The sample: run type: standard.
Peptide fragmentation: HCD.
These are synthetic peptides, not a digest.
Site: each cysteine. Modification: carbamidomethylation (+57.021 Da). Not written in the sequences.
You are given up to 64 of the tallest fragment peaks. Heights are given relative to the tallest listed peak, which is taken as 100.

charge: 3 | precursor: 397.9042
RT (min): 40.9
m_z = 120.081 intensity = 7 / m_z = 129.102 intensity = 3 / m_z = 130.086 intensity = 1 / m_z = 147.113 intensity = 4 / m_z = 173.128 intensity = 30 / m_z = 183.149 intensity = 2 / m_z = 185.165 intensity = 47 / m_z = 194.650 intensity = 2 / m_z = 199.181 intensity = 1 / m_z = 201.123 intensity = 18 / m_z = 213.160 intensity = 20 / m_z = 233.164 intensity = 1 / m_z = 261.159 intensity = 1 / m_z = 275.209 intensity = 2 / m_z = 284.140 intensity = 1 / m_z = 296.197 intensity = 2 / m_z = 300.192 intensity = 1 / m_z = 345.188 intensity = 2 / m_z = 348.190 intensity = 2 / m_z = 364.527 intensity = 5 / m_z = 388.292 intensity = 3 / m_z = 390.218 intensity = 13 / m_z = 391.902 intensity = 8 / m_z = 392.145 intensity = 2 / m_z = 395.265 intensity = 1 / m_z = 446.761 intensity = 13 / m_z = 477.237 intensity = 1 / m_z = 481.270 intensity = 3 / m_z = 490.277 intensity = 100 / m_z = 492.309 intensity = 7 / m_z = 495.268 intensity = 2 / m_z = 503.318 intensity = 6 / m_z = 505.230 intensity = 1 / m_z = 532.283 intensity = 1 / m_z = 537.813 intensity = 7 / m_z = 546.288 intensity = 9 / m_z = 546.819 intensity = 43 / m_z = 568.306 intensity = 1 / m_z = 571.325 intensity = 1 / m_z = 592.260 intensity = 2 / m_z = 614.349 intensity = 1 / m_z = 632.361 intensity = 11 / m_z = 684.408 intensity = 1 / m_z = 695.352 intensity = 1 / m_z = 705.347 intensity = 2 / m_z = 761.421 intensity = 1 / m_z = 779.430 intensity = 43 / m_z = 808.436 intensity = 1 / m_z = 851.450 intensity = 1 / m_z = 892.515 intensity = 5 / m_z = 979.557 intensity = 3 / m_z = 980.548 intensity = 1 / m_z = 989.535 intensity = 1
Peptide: VLSLFEDIKK
Confidence in the match: near certain
Chemical formula: C56H94N12O16 | Cleavages seen: 9 of 9
Assigned peaks: {"490.277": "y8^2+", "185.165": "a2", "779.430": "y6", "546.819": "y9^2+", "173.128": "int LS-CO", "213.160": "b2", "201.123": "int LS", "446.761": "y7^2+", "390.218": "y6^2+", "632.361": "y5", "391.902": "precursor-H2O^3+", "537.813": "y9-H2O^2+", "120.081": "imm. F", "503.318": "y4", "892.515": "y7", "147.113": "y1", "129.102": "y1-H2O", "481.270": "y8-H2O^2+", "388.292": "y3", "275.209": "y2", "194.650": "y3^2+", "348.190": "int SLF", "392.145": "int FED", "614.349": "y5-H2O", "761.421": "y6-H2O", "300.192": "b3", "233.164": "int LF-CO", "261.159": "int LF", "505.230": "int LFED", "130.086": "y1-NH3", "477.237": "int SLFE", "395.265": "b4-H2O"}